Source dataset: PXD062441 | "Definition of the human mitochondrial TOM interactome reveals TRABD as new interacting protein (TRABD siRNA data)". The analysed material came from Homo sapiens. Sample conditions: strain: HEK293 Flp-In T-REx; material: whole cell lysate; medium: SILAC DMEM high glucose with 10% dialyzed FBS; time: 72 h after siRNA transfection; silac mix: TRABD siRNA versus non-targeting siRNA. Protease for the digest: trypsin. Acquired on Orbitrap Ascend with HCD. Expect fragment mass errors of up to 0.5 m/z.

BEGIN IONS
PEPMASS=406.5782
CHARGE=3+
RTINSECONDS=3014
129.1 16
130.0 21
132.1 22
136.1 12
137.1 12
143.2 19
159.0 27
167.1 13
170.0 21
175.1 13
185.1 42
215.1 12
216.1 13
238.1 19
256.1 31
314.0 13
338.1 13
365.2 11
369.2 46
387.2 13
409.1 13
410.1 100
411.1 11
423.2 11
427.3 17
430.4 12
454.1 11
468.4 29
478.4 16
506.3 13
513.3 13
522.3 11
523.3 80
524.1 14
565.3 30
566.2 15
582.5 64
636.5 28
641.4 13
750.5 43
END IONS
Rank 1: R(+10.01)QDLLNVLAR(+10.01) (99%)
Monoisotopic mass: 1216.7155 Da; Mass error: -2.2 ppm; Intensity explained: 57%; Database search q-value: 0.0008; Protein: PAT complex subunit CCDC47 (CCDC47, Q96A33)
Fragment annotation:
  167.1 y1-H2O
  185.1 y1
  238.1 y2-H2O
  256.1 y2
  369.2 y3
  410.1 b3
  411.1 b3 iso1
  468.4 y4
  506.3 b4-NH3
  523.3 b4
  524.1 b4 iso1
  582.5 y5
  636.5 b5
  750.5 b6